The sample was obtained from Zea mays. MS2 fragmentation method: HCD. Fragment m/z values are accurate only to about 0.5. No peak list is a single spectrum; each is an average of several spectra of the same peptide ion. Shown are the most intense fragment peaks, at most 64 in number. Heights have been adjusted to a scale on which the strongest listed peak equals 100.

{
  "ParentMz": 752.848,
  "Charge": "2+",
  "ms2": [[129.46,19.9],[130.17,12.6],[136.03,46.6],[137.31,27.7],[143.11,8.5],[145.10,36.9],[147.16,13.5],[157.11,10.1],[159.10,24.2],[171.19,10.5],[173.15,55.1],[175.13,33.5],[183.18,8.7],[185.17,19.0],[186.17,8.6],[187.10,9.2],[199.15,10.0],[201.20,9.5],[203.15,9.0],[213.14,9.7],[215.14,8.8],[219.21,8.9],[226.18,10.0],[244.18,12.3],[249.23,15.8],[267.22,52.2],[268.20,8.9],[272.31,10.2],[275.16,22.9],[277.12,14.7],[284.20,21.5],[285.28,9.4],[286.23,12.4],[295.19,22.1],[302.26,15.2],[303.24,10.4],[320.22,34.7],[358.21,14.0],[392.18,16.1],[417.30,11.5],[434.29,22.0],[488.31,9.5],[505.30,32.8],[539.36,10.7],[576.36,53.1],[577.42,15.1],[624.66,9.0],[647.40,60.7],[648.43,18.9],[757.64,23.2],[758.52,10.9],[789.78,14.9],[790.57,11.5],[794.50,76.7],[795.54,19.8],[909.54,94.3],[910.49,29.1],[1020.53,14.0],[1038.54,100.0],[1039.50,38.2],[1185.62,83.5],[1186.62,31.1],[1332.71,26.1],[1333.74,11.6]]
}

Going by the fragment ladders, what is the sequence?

The 2+ precursor at m/z 752.848 corresponds to a neutral mass of 1503.681 Da.

The y series is read from the C-terminus and starts from water plus a proton (19.018):
y1 175.13: +156.11 = R
y2 303.24: +128.11 = K/Q
y3 434.29: +131.05 = M
y4 505.30: +71.01 = A
y5 576.36: +71.06 = A
y6 647.40: +71.04 = A
y7 794.50: +147.10 = F
y8 909.54: +115.04 = D
y9 1038.54: +129.00 = E
y10 1185.62: +147.08 = F
y11 1332.71: +147.09 = F
Between the last y ion and the whole peptide (MH+): 171.98 = possibly A + T, or D + G

We read the b series from the N-terminus, starting from a proton (1.007):
b2 173.15: +172.14 = possibly A + T, or D + G
b3 320.22: +147.07 = F

So far the sequence reads <172.14>FFEDFAAAM(K/Q)R, with masses in place of the unread parts.

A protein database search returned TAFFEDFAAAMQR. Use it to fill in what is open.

172.14: TA, 172.085 by calculation
Its calculated mass is 1503.682 Da, and the precursor gives 1503.681.

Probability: 0.99
Assignments:
  1038.54 y9
  909.54 y8
  1185.62 y10
  794.50 y7
  647.40 y6
  173.15 b2
  576.36 y5
  1039.50 y9 M+1
  145.10 a2
  320.22 b3
  175.13 y1
  505.30 y4
  1186.62 y10 M+1
  910.49 y8 M+1
  1332.71 y11
  434.29 y3
  795.54 y7 M+1
  648.43 y6 M+1
  302.26 b3-H2O
  577.42 y5 M+1
  1020.53 y9-H2O
  286.23 y2-NH3
  1333.74 y11 M+1
  417.30 y3-NH3
  303.24 y2
  157.11 y1-H2O
  488.31 y4-NH3